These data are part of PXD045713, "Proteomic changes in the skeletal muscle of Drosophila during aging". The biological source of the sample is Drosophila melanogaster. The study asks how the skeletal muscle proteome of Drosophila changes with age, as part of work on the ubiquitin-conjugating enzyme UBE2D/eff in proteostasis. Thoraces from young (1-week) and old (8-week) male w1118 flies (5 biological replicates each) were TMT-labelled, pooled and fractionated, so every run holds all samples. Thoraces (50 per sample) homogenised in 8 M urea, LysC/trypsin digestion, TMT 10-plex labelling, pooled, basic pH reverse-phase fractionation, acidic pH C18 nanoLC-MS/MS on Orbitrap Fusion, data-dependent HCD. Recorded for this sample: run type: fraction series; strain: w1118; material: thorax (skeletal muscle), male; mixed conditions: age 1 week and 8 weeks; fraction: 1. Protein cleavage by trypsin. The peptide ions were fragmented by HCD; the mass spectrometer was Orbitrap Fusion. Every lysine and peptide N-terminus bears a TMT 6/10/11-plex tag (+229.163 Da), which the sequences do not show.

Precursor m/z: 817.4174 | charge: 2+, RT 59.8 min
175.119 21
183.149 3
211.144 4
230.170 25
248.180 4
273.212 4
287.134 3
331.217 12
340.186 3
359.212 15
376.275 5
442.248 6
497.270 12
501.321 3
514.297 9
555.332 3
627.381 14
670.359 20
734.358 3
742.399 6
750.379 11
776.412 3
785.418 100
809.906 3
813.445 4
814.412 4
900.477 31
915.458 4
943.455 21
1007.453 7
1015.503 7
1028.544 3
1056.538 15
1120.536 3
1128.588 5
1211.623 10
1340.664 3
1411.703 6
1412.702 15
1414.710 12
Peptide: EM[Oxidation]LDSGELPLER (99%)
Modifications: oxidation on M2
Monoisotopic mass: 1632.8232 Da
Bonds covered: 8 of 11
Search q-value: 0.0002
From protein: Choline O-acetyltransferase (ChAT, P07668)
Protein positions: 204-215
Residues the ladder does not order: G6-E7, P9-E11
Fragment assignments: 175.12 y1, 230.17 intact tag, 287.13 y2-NH3, 331.22 a1, 340.19 ELP internal, 359.21 b1, 442.25 b2-CH4SO, 497.27 y4-NH3, 514.30 y4, 555.33 b3-CH4SO, 627.38 y5, 670.36 b4-CH4SO, 734.36 b4, 785.42 prec-CH4SO^2+, 813.45 y7, 814.41 b6-CH4SO, 900.48 y8, 943.46 b7-CH4SO, 1007.45 b7, 1015.50 y9, 1056.54 b8-CH4SO, 1120.54 b8, 1128.59 y10, 1211.62 y11-CH4SO